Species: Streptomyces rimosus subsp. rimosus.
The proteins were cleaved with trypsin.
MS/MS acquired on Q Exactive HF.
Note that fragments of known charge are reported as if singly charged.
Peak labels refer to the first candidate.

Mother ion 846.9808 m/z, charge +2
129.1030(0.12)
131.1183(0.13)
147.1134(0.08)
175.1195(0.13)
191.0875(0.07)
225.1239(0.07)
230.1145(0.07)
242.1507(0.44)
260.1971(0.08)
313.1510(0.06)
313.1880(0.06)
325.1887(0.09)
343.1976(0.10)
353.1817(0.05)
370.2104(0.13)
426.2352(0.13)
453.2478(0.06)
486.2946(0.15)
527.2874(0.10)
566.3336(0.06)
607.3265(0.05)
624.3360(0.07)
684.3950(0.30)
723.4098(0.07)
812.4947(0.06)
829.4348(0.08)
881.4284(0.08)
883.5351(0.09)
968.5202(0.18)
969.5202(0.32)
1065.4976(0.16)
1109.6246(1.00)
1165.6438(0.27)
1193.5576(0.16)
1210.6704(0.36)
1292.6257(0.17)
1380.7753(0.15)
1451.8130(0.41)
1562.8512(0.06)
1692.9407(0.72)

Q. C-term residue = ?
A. Lysine, symbol K.

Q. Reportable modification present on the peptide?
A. No.

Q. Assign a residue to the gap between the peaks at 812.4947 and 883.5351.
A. Delta = 71.0404; match: alanine (A) (residue mass 71.0371).

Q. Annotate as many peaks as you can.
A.
y1-H2O	129.1030
y1	147.1134
b2-NH3	225.1239
b2	242.1507
y2	260.1971
b3	313.1880
int. AGLT	343.1976
b4-NH3	353.1817
b4	370.2104
int. PEAK	426.2352
y4	486.2946
b6-H2O	566.3336
int. PEAKPT	624.3360
y6	684.3950
y7	812.4947
y8	883.5351
y10	1109.6246
y11	1210.6704
y13	1380.7753
y14	1451.8130
y15-NH3	1562.8512

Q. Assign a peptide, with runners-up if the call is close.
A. IQAGLTPEAKPTPELK (0.99)

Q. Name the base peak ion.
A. It is y10 at m/z 1109.6246: the last 10 residues (PEAKPTPELK), charge 1+.

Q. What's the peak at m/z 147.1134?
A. m/z 147.1134 is identified as y1, representing the last residue (K), charge 1+.